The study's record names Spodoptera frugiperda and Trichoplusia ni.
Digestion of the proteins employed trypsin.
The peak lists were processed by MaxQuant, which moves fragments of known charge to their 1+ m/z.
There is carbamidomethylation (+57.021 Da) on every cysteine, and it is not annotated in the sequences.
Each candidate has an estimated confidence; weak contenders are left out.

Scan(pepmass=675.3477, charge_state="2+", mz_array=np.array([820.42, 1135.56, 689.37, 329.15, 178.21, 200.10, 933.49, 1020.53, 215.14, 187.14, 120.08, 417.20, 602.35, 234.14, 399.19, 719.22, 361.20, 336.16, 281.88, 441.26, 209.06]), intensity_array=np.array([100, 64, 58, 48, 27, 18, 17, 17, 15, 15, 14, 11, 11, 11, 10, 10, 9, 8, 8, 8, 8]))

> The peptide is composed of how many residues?
12 residues.

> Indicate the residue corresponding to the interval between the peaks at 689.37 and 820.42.
The peaks are 131.05 apart, matching methionine (M) with residue mass 131.04.

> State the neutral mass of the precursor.
1348.681 Da [(m/z − 1.00728) × 2].

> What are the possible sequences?
- LTDSLMSGLAWR [firm, 99%]

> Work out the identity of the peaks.
187.14 is a2, 215.14 is b2, 361.20 is y2, 399.19 is b4-H2O, 417.20 is b4, 689.37 is y6, 820.42 is y7, 1020.53 is y9, 1135.56 is y10

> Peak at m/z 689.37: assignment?
m/z: 689.37 | Ion: y6 | Description: the last 6 residues (SGLAWR), charge 1+

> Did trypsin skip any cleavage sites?
None.

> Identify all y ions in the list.
y2, y6, y7, y9 and y10.

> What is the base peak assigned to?
m/z 820.42 is y7: the last 7 residues (MSGLAWR), charge 1+.